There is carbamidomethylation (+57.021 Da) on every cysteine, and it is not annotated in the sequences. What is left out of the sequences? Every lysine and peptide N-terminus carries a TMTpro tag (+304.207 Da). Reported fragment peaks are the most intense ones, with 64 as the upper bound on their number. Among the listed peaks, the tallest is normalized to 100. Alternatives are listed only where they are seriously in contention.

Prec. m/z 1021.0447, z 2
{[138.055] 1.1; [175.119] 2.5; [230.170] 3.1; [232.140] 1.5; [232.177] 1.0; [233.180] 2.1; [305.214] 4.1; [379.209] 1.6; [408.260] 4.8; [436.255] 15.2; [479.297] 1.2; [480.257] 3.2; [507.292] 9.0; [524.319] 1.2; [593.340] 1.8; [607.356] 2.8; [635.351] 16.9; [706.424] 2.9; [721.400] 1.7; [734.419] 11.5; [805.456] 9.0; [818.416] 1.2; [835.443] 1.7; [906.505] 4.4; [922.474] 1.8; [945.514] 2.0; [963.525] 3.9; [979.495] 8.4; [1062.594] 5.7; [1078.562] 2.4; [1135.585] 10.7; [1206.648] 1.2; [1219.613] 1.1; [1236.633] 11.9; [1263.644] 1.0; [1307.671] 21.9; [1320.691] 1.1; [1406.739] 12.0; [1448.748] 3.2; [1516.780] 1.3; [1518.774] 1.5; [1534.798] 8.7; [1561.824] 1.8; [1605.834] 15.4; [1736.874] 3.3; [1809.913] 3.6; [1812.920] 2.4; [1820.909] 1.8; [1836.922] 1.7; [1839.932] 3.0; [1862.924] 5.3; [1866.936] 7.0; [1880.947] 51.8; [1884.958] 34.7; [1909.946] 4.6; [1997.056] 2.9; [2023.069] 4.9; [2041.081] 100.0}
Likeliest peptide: MAQVATGVGSNQITFGR (prob. 0.99)
Chemical formula: C81[13C]7H146N24[15N]2O27S
Theoretical neutral mass: 2040.0747 Da
Mass error: +0.1 ppm
Matched intensity: 69%
Cleavages seen: 16 of 16
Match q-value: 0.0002
Source protein: Epsin-2 (Epn2, Q9Z1Z3)
Location: 154-170
Observed mass: 2040.075 Da
Identified fragments:
{[138.055] 1.1 unknown; [175.119] 2.5 y1; [230.170] 3.1 unknown; [232.140] 1.5 y2; [232.177] 1.0 unknown; [233.180] 2.1 unknown; [305.214] 4.1 intact tag; [379.209] 1.6 y3; [408.260] 4.8 a1; [436.255] 15.2 b1; [479.297] 1.2 a2; [480.257] 3.2 y4; [507.292] 9.0 b2; [524.319] 1.2 unknown; [593.340] 1.8 y5; [607.356] 2.8 a3; [635.351] 16.9 b3; [706.424] 2.9 a4; [721.400] 1.7 y6; [734.419] 11.5 b4; [805.456] 9.0 b5; [818.416] 1.2 y7-NH3; [835.443] 1.7 y7; [906.505] 4.4 b6; [922.474] 1.8 y8; [945.514] 2.0 b7-H2O; [963.525] 3.9 b7; [979.495] 8.4 y9; [1062.594] 5.7 b8; [1078.562] 2.4 y10; [1135.585] 10.7 y11; [1206.648] 1.2 b10; [1219.613] 1.1 y12-NH3; [1236.633] 11.9 y12; [1263.644] 1.0 unknown; [1307.671] 21.9 y13; [1320.691] 1.1 b11; [1406.739] 12.0 y14; [1448.748] 3.2 b12; [1516.780] 1.3 y15-H2O; [1518.774] 1.5 unknown; [1534.798] 8.7 y15; [1561.824] 1.8 b13; [1605.834] 15.4 y16; [1736.874] 3.3 unknown; [1809.913] 3.6 unknown; [1812.920] 2.4 unknown; [1820.909] 1.8 unknown; [1836.922] 1.7 unknown; [1839.932] 3.0 unknown; [1862.924] 5.3 unknown; [1866.936] 7.0 unknown; [1880.947] 51.8 unknown; [1884.958] 34.7 unknown; [1909.946] 4.6 unknown; [1997.056] 2.9 unknown; [2023.069] 4.9 unknown; [2041.081] 100.0 prec}

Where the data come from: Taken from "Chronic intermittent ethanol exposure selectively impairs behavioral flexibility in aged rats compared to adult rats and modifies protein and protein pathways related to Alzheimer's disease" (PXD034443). Sample source (organism): Rattus norvegicus. Proteins were proteolysed with trypsin. Spectrometer: Q Exactive HF.